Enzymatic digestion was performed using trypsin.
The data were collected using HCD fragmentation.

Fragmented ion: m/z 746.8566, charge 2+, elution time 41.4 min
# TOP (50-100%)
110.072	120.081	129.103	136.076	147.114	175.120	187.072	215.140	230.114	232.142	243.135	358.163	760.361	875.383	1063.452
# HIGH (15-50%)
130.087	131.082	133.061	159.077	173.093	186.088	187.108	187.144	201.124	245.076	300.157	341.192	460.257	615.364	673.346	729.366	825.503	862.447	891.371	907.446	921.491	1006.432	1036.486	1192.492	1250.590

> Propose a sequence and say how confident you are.
LEDVESFFGQHGK - 99%

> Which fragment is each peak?
110.072 immonium H; 120.081 immonium F; 129.103 y1-H2O; 130.087 y1-NH3; 147.114 y1; 187.108 y2-NH3; 215.140 a2; 243.135 b2; 341.192 y3; 358.163 b3; 673.346 y6; 907.446 y8; 1036.486 y9; 1250.590 y11

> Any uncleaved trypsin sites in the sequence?
No.

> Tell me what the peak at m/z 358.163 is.
You are looking at b3 at m/z 358.163, which corresponds to the first 3 residues (LED), charge 1+.